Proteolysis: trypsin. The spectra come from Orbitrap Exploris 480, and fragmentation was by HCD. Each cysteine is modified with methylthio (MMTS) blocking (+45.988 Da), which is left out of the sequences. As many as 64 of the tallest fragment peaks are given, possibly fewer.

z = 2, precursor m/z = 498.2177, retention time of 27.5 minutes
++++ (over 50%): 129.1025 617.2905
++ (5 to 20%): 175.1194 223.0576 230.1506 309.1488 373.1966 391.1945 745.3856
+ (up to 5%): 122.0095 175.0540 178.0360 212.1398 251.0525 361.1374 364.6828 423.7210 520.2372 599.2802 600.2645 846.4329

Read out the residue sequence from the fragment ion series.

Precursor m/z 498.2177 at 2+ works out to 994.421 Da neutral mass.

y ladder, starting at 19.018 for water plus a proton, read from the C-terminus:
y1 175.1194: +156.1016 = R
y3 391.1945: +216.0751 = a gap (could be D + T, or E + S, in either order)
y4 520.2372: +129.0427 = E
y5 617.2905: +97.0533 = P
y6 745.3856: +128.0951 = K
y7 846.4329: +101.0473 = T
Step from the final y ion to the whole peptide (MH+): 149.00 = C(+45.99)

From these steps alone: CTKPE[216.0751 Da]R.

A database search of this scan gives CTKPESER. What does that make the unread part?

Gap 216.0751 -> SE (216.075)
Total: 994.421 Da calculated, 994.421 Da from the precursor.

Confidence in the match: 0.99
Assigned peaks: y1 175.1194 | y3 391.1945 | y4 520.2372 | y5 617.2905 | y5++ 309.1488 | y6 745.3856 | y6++ 373.1966 | y7 846.4329 | y7++ 423.7210 | b2 251.0525 | y5-H2O 599.2802 | y5-NH3 600.2645 | y6-NH3++ 364.6828 | b3-H2O 361.1374 | a1 122.0095 | a2 223.0576 | int. TK-H2O 212.1398 | int. TK 230.1506